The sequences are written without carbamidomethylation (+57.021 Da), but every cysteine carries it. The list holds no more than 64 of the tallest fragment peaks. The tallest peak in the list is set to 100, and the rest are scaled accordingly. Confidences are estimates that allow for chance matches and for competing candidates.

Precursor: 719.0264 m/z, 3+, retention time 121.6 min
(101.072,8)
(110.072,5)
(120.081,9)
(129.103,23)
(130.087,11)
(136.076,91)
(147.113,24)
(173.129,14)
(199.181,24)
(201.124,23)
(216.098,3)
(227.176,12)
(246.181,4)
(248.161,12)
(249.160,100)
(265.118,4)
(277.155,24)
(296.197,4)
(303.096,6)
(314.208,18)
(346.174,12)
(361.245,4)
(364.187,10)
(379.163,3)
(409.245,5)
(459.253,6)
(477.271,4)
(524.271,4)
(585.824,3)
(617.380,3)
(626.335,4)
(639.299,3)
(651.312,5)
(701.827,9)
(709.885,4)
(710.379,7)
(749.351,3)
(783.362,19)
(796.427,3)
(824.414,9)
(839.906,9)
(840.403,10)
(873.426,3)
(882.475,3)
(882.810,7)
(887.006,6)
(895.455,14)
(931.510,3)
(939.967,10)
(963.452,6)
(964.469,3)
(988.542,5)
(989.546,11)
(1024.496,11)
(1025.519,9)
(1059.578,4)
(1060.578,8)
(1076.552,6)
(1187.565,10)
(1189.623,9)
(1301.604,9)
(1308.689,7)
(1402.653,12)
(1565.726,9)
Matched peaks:
147.113 → y1 +K
246.181 → y2 +V
409.245 → y3 +Y
524.271 → y4 +D
639.299 → y5 +D
824.414 → y7 +GK
895.455 → y8 +A
1024.496 → y9 +E
1187.565 → y10 +Y
1301.604 → y11 +N
651.312 → y11++
1402.653 → y12 +T
701.827 → y12++
1565.726 → y13 +Y
783.362 → y13++
839.906 → y14++ +I
939.967 → y16++ +SL
277.155 → b2 +YI
364.187 → b3 +S
477.271 → b4 +L
129.103 → y1-H2O
130.087 → y1-NH3
346.174 → b3-H2O
249.160 → a2
173.129 → internal IS-CO
199.181 → internal LI-CO
201.124 → internal IS
216.098 → internal TN
227.176 → internal LI
265.118 → internal YT
296.197 → internal ISL-H2O
314.208 → internal ISL
379.163 → internal YTN
136.076 → imm Y
840.403 → y14++ M+1
Peptide: YISLIYTNYEAGKDDYVK, near certain
Modifications: none | Calculated mass: 2154.0521 Da | Mass error: +2.4 ppm | Matched intensity: 77% | Cleavages seen: 15 of 17 | Protein's organism: Homo sapiens | Measured neutral mass: 2154.057 Da | Stretches of unproven order: Y1-I2, G12-K13

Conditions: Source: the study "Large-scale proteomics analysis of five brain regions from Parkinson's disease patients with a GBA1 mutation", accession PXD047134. Material from Homo sapiens was analysed. Experimental condition: material: brain tissue; clinical group: idiopathic Parkinson's disease. The proteins had been digested by trypsin. The instrument in this experiment was Q Exactive HF; ions were fragmented by HCD.